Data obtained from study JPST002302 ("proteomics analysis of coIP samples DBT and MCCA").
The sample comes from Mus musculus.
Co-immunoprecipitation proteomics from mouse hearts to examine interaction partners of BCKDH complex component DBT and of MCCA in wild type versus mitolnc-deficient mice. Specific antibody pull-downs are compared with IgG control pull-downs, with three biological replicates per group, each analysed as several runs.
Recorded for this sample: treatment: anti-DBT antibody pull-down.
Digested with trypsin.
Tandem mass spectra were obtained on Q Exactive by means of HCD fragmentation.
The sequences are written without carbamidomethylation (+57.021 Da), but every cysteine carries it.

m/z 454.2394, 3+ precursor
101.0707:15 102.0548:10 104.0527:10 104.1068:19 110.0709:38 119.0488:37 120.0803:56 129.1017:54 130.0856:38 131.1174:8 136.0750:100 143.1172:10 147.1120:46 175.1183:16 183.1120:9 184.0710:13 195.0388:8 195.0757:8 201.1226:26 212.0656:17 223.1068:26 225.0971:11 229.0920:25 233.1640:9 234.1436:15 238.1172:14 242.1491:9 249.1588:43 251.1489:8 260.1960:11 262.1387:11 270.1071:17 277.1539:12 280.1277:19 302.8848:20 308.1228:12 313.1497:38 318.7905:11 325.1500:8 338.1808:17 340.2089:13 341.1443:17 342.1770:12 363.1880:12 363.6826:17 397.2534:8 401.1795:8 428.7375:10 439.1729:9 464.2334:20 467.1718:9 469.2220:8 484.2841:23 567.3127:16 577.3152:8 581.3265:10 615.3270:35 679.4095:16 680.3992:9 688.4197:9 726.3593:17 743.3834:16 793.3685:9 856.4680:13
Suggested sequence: NNLYLQMSHLK, 99%
PTMs: none; Elemental formula: C60H97N17O17S; Calculated mass: 1359.6969 Da; Mass error: -0.4 ppm; Intensity explained: 46%; Cleavages seen: 9 of 10; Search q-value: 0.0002; Observed mass: 1359.696 Da; Order not fixed by the main ion series: none
Annotated peaks: 101.07 imm Q | 104.05 imm M | 110.07 imm H | 129.10 y1-H2O | 130.09 y1-NH3 | 136.08 imm Y | 147.11 y1 | 212.07 b2-NH3 | 229.09 b2 | 260.20 y2 | 325.15 b3-NH3 | 338.18 int(SHL) | 342.18 b3 | 363.19 y6-H2O 2+ | 363.68 y6-NH3 2+ | 397.25 y3 | 428.74 y7 2+ | 469.22 int(MSHL) | 484.28 y4 | 615.33 y5 | 726.36 y6-NH3 | 743.38 y6 | 856.47 y7